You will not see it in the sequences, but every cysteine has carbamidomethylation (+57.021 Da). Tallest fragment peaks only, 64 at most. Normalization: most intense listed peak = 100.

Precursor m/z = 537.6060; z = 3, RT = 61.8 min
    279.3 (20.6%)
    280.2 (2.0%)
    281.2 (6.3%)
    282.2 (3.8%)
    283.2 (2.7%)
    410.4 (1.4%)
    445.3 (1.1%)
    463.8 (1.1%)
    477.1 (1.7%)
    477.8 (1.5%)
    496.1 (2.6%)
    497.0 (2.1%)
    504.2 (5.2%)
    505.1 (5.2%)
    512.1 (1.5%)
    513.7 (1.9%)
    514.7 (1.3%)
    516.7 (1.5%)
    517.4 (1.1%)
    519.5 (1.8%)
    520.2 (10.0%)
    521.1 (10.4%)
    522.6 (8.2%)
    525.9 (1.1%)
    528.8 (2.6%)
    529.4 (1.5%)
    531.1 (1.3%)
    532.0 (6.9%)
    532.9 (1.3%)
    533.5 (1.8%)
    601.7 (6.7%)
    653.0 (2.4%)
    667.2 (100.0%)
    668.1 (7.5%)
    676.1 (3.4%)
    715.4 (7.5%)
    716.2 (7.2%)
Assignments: 279.3 (y2); 676.1 (y11^2); 667.2 (b11^2); 715.4 (b12^2)
Peptide call: LFLLDHHDPIMPY (confidence 0.99)
Modifications: none
Bonds covered: 3 of 12
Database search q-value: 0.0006
Termini: one end was not made by the enzyme
Order not shown by the fragments: L1-F2, L3-M11

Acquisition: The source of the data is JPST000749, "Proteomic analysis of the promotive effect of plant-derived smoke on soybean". Conditions of this sample: organism: Glycine max (soybean). Protease used: trypsin. MS/MS acquired on LTQ Orbitrap. Fragment masses are of low resolution, good to about 0.5 m/z.